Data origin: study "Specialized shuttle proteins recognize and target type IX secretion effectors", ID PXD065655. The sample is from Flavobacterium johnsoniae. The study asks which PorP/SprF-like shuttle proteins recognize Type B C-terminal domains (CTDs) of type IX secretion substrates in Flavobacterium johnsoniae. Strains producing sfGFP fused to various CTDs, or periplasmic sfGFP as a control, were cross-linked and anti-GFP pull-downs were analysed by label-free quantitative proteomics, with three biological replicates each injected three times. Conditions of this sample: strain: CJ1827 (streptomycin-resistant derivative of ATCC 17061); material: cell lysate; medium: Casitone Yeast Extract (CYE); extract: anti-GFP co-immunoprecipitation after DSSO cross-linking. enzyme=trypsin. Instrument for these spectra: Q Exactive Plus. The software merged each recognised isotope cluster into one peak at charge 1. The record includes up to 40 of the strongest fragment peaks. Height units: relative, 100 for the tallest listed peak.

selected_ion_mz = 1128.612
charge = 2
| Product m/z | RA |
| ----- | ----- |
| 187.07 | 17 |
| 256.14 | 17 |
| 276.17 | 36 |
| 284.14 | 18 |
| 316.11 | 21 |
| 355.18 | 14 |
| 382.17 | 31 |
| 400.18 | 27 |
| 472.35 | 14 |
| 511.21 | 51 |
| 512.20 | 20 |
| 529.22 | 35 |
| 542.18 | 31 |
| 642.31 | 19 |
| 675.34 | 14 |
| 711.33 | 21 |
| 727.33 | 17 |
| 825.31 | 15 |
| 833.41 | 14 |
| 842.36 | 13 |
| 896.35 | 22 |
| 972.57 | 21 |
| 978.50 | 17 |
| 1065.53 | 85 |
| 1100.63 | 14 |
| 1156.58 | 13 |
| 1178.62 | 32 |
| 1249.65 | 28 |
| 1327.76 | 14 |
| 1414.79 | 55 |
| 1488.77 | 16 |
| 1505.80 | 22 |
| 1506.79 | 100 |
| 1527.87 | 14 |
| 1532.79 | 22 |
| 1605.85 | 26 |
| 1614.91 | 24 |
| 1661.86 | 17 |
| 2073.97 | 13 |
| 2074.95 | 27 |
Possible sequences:
1. [+27.9949]-VGNTELSISNLQSADQVLLVK - 25%
2. VGNT[+27.9949]ELSISNLQSADQVLLVK - 10%
Too few site-determining ions to place the modification firmly.
Neutral mass: 2255.209 Da
Peak annotations (first sequence): b(4)-18 (382.17) | b(4) (400.18) | y(4) (472.35) | b(5)-18 (511.21) | b(5)-17 (512.20) | b(5) (529.22) | b(6) (642.31) | b(7)-18 (711.33) | y(9) (972.57) | y(10) (1100.63) | b(11) (1156.58) | y(12) (1327.76) | y(13) (1414.79) | y(14) (1527.87) | y(15) (1614.91)